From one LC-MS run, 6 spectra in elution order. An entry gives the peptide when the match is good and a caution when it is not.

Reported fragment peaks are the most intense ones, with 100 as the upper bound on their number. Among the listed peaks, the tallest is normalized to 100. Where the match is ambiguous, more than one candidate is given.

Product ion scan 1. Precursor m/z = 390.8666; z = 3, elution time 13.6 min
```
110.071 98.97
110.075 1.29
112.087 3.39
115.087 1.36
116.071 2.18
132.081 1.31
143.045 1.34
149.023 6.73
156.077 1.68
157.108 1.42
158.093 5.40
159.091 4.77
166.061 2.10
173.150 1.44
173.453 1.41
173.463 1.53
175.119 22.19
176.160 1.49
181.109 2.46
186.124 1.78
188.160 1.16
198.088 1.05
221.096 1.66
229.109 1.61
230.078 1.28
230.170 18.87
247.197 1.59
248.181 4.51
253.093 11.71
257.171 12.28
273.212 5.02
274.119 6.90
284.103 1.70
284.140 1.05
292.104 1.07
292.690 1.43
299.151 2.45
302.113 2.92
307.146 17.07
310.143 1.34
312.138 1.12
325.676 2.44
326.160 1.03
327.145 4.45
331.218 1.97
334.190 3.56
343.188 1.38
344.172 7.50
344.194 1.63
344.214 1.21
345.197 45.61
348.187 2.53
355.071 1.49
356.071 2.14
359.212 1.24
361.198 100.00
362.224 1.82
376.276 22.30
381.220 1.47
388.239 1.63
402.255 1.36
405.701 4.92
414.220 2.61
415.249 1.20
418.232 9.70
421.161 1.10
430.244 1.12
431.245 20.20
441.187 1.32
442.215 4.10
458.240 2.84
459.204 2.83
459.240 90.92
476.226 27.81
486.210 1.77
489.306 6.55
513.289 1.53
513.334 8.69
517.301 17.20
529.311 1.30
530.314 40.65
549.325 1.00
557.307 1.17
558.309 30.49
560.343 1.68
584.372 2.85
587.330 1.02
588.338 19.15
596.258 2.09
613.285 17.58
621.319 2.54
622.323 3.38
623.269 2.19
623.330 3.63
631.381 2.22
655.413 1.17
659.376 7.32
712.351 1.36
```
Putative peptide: [TMT6plex]-N[Deamidated]NVHDWR, probability 0.75; or [TMT6plex]-NN[Deamidated]VHDWR, probability 0.25
Same sequence; the site is what is uncertain.
Protein: Acrosin (ACR, P10323); Protein's organism: Homo sapiens; Measured neutral mass: 1169.578 Da
Labelled peaks (best match): 110.071 = Imm-H, 112.087 = Imm-R-NH3, 157.108 = y1-H2O, 158.093 = y1-NH3, 159.091 = Imm-W, 175.119 = y1, 230.170 = tag ion, 253.093 = internal HD, 274.119 = internal DW-CO, 302.113 = internal DW, 307.146 = y4++, 343.188 = y2-H2O, 344.172 = y2-NH3, 345.197 = b1, 348.187 = b4++, 361.198 = y2, 405.701 = b5++, 431.245 = a2, 442.215 = b2-NH3, 459.240 = b2, 476.226 = y3, 530.314 = a3, 558.309 = b3, 596.258 = y4-NH3, 613.285 = y4, 712.351 = y5

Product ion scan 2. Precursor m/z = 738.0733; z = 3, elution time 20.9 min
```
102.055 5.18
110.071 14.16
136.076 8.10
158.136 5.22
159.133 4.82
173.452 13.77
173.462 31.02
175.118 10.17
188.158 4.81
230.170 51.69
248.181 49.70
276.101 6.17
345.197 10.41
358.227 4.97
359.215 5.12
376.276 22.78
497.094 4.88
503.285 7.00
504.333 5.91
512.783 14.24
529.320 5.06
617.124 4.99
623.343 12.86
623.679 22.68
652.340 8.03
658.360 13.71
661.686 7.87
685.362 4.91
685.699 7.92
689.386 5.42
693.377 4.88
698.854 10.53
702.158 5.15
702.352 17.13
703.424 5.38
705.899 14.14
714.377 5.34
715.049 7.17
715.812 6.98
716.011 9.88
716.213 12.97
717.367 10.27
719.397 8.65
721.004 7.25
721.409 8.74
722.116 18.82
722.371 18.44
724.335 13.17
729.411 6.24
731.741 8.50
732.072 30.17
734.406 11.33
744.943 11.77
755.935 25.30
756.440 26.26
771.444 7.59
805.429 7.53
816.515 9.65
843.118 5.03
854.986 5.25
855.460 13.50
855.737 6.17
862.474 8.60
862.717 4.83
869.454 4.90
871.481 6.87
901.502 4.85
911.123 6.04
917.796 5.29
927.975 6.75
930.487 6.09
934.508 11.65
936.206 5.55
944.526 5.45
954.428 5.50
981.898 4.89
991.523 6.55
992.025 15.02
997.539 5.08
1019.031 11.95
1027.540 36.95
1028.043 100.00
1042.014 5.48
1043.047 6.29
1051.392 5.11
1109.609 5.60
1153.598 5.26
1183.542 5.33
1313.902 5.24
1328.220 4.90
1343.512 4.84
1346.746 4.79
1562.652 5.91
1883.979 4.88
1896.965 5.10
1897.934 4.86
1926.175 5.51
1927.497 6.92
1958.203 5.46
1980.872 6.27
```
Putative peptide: [TMT6plex]-DLEDK[TMT6plex]EGEIQAGAK[TMT6plex] + a sodium ion in place of a proton (+21.982 Da) (site open), probability 0.90
Protein: Cytoplasmic dynein 1 intermediate chain 2 (DYNC1I2, Q13409); Protein's organism: Homo sapiens; Measured neutral mass: 2211.198 Da
Labelled peaks: 102.055 = Imm-E, 230.170 = tag ion, 345.197 = b1, 376.276 = y1, 504.333 = y3, 512.783 = y8++, 623.343 = b7++, 698.854 = b8++, 702.352 = b4, 703.424 = y5, 732.072 = parent-H2O+++, 755.935 = y10++, 756.440 = y10++ isotope, 816.515 = y6, 869.454 = y12-NH3++, 934.508 = y13++, 1153.598 = y9

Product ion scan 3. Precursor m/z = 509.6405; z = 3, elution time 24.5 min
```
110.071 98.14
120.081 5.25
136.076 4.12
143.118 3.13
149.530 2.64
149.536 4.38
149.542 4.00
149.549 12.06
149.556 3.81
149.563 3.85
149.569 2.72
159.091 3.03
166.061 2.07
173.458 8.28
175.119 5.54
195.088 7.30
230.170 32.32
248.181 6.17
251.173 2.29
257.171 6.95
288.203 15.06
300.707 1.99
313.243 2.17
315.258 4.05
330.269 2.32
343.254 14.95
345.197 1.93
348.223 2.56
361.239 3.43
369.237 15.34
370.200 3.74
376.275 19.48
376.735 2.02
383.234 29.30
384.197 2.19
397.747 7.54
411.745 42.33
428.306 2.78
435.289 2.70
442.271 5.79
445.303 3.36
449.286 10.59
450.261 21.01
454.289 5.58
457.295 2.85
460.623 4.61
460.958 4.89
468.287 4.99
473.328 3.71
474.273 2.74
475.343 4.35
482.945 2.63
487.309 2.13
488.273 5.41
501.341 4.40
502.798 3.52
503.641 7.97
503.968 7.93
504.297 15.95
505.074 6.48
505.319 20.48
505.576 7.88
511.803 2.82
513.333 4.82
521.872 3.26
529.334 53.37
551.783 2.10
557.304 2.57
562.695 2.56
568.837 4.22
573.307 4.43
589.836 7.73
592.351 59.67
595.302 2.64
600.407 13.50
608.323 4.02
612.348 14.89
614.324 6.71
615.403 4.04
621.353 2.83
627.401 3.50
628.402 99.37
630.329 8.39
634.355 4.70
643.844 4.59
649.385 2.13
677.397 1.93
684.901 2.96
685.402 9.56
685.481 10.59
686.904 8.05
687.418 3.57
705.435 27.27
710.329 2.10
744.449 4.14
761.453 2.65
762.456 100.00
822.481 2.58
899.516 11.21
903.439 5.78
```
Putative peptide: [TMT6plex]-LWVHGLSK[TMT6plex]E, probability 0.99
Molecular formula: C66[13C]8H117N15[15N]2O17; Theoretical neutral mass: 1525.9022 Da; Matched intensity: 64%; Measured neutral mass: 1525.900 Da; Order taken from the database: K8-E9
Labelled peaks: 110.071 = Imm-H, 159.091 = Imm-W, 195.088 = internal HG, 230.170 = tag ion, 315.258 = a1, 343.254 = b1, 383.234 = b4++, 411.745 = b5++, 450.261 = y6++, 468.287 = b6++, 487.309 = y2-H2O, 501.341 = a2, 502.798 = b7-H2O++, 503.641 = parent-H2O+++, 503.968 = parent-NH3+++, 505.319 = y2, 511.803 = b7++, 529.334 = b2, 592.351 = y3, 600.407 = a3, 615.403 = internal GLSK[TMT6plex], 628.402 = b3, 687.418 = y4-H2O, 705.435 = y4, 744.449 = y5-H2O, 762.456 = y5, 822.481 = b5, 899.516 = y6

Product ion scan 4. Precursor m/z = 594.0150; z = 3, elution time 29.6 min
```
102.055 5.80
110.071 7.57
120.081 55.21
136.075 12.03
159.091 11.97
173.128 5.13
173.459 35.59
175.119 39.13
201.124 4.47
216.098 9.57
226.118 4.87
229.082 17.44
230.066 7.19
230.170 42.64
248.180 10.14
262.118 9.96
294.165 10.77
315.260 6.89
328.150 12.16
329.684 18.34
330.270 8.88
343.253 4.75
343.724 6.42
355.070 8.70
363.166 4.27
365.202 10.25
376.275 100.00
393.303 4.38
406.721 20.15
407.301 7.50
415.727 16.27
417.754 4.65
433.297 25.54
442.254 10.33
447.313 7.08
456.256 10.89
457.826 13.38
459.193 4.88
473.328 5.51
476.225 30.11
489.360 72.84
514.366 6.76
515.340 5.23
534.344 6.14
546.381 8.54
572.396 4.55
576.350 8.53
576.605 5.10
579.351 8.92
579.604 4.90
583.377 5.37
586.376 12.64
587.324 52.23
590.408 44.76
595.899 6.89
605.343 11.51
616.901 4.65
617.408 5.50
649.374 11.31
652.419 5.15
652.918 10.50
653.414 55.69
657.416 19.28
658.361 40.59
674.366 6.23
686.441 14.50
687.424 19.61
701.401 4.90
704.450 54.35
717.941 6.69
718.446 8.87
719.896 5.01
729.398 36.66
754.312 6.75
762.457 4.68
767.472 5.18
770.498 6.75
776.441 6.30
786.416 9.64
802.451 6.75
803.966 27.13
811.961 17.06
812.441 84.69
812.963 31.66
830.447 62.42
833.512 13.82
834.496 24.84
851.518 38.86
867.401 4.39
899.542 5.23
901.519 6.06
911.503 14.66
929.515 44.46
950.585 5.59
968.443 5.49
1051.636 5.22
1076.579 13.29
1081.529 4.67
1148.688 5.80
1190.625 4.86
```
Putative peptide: [TMT6plex]-EK[Succinyl]AATVFNTLK[TMT6plex], probability 0.90
Molecular formula: C75[13C]8H136N16[15N]2O24; Theoretical neutral mass: 1779.0184 Da; Matched intensity: 60%; Protein: Sperm equatorial segment protein 1 (SPESP1, Q6UW49); Protein's organism: Homo sapiens; Measured neutral mass: 1779.023 Da; Order taken from the database: E1-K2
Labelled peaks: 102.055 = Imm-E, 120.081 = Imm-F, 173.128 = internal TV-CO, 201.124 = internal TV, 216.098 = internal NT, 230.170 = tag ion, 262.118 = internal FN, 294.165 = b2++, 329.684 = b3++, 343.724 = y4-H2O++, 363.166 = internal FNT, 365.202 = b4++, 376.275 = y1, 406.721 = b5-H2O++, 415.727 = b5++, 417.754 = y5-NH3++, 456.256 = b6-H2O++, 489.360 = y2, 572.396 = y3-H2O, 587.324 = b2, 590.408 = y3, 658.361 = b3, 686.441 = y4-H2O, 687.424 = y4-NH3, 701.401 = a4, 704.450 = y4, 729.398 = b4, 802.451 = a5, 812.441 = b5-H2O, 830.447 = b5, 833.512 = y5-H2O, 834.496 = y5-NH3, 851.518 = y5, 901.519 = a6, 911.503 = b6-H2O, 929.515 = b6, 950.585 = y6, 1051.636 = y7, 1076.579 = b7, 1190.625 = b8

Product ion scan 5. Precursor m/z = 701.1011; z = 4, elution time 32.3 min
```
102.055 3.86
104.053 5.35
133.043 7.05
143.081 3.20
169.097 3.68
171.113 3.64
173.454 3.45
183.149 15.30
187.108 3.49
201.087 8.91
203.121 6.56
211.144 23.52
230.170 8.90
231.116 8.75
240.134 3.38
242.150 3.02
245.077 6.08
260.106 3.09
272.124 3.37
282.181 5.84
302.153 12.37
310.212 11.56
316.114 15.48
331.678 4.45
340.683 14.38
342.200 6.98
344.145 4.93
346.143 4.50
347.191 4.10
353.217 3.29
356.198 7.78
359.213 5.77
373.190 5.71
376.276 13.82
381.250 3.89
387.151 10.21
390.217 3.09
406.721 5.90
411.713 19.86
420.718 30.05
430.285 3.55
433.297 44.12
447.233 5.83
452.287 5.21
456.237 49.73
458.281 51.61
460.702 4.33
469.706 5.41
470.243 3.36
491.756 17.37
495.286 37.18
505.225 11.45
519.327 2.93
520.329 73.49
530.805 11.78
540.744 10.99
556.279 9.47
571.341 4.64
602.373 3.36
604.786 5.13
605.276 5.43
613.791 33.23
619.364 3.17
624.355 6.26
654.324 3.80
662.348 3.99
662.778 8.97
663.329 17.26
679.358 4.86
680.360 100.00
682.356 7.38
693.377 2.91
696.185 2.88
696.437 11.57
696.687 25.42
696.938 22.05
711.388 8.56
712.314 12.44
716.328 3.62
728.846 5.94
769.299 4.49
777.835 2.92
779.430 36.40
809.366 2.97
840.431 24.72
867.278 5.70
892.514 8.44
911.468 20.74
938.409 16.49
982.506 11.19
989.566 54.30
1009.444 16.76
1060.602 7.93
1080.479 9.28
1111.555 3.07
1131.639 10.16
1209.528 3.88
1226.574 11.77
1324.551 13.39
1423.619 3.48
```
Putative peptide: no confident match
Measured neutral mass: 2800.375 Da

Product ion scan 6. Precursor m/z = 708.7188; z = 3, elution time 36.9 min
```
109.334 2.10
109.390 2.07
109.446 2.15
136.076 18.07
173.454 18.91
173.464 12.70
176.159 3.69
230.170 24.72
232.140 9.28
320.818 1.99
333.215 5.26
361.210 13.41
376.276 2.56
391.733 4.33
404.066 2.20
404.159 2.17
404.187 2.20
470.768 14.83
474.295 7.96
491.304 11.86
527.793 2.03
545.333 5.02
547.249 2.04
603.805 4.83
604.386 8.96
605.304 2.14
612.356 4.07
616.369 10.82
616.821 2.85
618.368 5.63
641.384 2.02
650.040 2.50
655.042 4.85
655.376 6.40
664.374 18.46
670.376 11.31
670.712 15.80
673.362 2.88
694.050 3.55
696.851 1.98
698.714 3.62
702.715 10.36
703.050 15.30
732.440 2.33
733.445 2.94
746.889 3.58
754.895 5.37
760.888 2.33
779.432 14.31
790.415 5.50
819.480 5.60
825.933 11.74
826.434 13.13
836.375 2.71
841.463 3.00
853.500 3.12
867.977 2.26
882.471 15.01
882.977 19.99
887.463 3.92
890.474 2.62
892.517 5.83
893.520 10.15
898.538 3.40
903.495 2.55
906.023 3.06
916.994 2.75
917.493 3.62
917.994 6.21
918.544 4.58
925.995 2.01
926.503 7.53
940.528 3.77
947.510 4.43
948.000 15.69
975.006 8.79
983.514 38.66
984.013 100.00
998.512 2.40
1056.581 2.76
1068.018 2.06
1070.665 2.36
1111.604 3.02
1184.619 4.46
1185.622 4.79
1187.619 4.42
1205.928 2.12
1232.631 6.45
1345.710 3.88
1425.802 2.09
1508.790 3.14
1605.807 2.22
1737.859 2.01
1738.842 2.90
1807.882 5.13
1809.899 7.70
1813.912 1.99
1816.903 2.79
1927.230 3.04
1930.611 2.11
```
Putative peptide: no reliable match
Measured neutral mass: 2123.135 Da

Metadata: The sample was obtained from Homo sapiens. Sperm proteins digested with trypsin; label-free LC-MS/MS proteomics and analysis of lysine modifications (trimethyl, butyryl, propionyl, malonyl). Experimental condition: material: sperm from semen; clinical group: normal. Proteins were cut into peptides with trypsin. The mass spectrometer used was Orbitrap Fusion, with HCD as the fragmentation method.